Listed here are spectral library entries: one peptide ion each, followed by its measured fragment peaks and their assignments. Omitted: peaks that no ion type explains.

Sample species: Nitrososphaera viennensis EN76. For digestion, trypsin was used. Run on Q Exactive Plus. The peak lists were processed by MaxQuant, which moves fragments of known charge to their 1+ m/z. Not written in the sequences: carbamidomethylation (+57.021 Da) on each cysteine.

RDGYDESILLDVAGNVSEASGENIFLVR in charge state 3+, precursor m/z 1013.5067
- 243.110/43 "int. AGN"
- 272.135/41 "b2"
- 274.188/132 "y2"
- 342.203/174 "int. LLD"
- 387.271/204 "y3"
- 534.340/371 "y4"
- 639.305/297 "b11^2"
- 761.466/77 "y6"
- 823.324/86 "b7"
- 936.406/739 "b8"
- 947.536/410 "y8"
- 1034.566/787 "y9"
- 1049.494/459 "b9"
- 1105.597/492 "y10"
- 1162.565/261 "b10"
- 1234.640/304 "y11"
- 1277.595/450 "b11"
- 1321.680/999 "y12"
- 1376.668/261 "b12"
- 1420.742/111 "y13"
- 1447.698/218 "b13"
- 1574.778/51 "y15-17"
- 1591.803/276 "y15"
- 1662.848/51 "y16"
- 1717.842/253 "b16"
Est. probability: 99%